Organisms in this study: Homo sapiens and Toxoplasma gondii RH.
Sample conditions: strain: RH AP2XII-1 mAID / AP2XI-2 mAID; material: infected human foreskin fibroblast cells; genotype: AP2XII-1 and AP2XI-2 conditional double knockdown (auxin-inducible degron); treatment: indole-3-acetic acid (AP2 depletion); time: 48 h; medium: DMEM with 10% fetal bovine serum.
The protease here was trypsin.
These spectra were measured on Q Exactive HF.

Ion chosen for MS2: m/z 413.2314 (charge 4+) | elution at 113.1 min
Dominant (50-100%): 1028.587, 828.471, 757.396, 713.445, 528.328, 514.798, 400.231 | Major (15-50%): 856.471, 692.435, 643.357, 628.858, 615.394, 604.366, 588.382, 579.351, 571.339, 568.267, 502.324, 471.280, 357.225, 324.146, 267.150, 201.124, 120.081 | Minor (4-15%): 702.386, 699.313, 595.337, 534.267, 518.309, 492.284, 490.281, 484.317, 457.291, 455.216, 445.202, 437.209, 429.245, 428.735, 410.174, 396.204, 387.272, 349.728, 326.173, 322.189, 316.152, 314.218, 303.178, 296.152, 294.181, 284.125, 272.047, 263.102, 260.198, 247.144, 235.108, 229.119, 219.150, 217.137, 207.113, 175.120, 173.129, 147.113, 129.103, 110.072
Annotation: 175.120 -> y1 +R, 303.178 -> y3 +AG, 400.231 -> y4 +P, 528.328 -> y5 +K, 713.445 -> y6 +K[Carbamidomethyl], 357.225 -> y6^2, 828.471 -> y7 +D, 471.280 -> y8^2 +I, 1028.587 -> y9 +S, 514.798 -> y9^2, 571.339 -> y10^2 +I, 628.858 -> y11^2 +D, 702.386 -> y12^2 +F, 247.144 -> b2 +VF, 219.150 -> a2, 173.129 -> int IS-CO, 201.124 -> int IS, 229.119 -> int DI, 235.108 -> int FD-CO, 263.102 -> int FD, 314.218 -> int K[Carbamidomethyl]K, 316.152 -> int DIS, 410.174 -> int FFD, 429.245 -> int DK[Carbamidomethyl]K, 120.081 -> imm. F
Peptide candidates: {"VFFDISIDK[Carbamidomethyl]KPAGR": "85%"}
Elemental formula: C76H120N20O21 | Precursor mass error: +1.7 ppm | Backbone bonds with an ion: 11 of 13 | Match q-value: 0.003 | Source protein: peptidylprolyl isomerase (BN1205_043590, B9Q019) | Species: Toxoplasma gondii | Precursor neutral mass: 1648.896 Da | Order taken from the database: V1-F2, A12-G13